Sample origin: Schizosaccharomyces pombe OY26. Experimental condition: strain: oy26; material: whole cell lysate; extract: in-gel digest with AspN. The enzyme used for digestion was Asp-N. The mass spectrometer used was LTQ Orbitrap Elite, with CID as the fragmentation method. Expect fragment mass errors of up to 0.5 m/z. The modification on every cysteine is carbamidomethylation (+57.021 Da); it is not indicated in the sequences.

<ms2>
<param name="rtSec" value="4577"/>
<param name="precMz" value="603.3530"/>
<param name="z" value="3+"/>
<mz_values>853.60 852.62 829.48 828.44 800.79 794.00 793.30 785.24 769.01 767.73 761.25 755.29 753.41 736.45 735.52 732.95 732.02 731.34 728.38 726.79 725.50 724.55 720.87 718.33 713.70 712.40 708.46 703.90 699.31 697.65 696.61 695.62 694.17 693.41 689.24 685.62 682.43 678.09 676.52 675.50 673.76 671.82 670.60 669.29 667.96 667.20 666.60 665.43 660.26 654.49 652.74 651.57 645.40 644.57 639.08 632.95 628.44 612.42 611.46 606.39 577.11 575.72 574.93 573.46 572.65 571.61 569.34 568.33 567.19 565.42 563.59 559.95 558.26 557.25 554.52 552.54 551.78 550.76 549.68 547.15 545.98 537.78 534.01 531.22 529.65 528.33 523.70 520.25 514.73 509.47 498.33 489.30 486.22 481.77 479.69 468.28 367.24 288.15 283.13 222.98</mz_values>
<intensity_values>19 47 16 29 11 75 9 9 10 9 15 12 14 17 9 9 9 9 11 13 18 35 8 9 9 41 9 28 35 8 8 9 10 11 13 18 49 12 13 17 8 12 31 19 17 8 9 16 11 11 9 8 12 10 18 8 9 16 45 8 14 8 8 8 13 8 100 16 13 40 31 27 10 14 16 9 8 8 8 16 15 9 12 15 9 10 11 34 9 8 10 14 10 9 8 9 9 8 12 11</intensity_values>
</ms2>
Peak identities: 828.44 [y_8], 769.01 [y_14^2], 565.42 [y_15^3 +R], 498.33 [b_4], 611.46 [b_5 +L], 724.55 [b_6 +L], 852.62 [b_7 +Q], 712.40 [y_13^2 or b_13^2], 612.42 [b_5 isotope], 725.50 [b_6 isotope], 829.48 [y_8 isotope], 853.60 [b_7 isotope]
Ranked matches:
1) DRLLLLQKGGKTVYFG - 99%
Formula: C84H138N22O22; Mass error: +0.9 ppm; Intensity explained: 20%; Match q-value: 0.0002; Taxon: Schizosaccharomyces pombe; Order not shown by the fragments: G9-G16